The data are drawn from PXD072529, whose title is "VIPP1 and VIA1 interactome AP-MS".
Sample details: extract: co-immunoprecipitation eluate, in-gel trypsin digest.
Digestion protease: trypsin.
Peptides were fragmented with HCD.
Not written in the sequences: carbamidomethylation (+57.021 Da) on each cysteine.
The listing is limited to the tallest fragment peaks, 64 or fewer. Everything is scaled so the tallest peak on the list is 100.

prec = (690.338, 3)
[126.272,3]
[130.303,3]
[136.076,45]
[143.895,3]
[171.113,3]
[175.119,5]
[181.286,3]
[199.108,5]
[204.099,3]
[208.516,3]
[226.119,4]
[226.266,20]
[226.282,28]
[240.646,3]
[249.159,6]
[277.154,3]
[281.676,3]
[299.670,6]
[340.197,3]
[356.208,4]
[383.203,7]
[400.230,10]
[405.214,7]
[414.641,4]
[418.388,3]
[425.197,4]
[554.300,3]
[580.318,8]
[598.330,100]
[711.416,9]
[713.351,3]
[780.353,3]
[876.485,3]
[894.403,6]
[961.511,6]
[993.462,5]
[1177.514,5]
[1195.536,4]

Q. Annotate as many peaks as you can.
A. 175.119 -> y_1 +R; 400.230 -> y_3 +PQ; 598.330 -> y_5 +PT; 299.670 -> y_5 2+; 711.416 -> y_6 +I; 356.208 -> y_6 2+; 961.511 -> y_8 +SY; 277.154 -> b_2 +IY; 405.214 -> b_3 +Q; 780.353 -> b_6 +LM(ox)D; 894.403 -> b_7 +N; 993.462 -> b_8 +V; 1195.536 -> b_10 +DS; 383.203 -> y_3-NH3; 580.318 -> y_5-H2O; 1177.514 -> b_10-H2O; 249.159 -> a_2; 171.113 -> internal-PT-CO; 199.108 -> internal-PT; 226.119 -> internal-PQ; 136.076 -> Imm-Y

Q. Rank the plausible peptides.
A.
#1 IYQLM(ox)DNVDSYIPTPQR | 99%

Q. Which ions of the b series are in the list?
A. b2, b3, b6, b7, b8 and b10.

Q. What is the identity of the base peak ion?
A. You are looking at y_5 at m/z 598.330, which corresponds to the last 5 residues (PTPQR), charge 1+.

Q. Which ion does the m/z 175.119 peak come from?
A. The signal at m/z 175.119 corresponds to y_1, namely the last residue (R), charge 1+.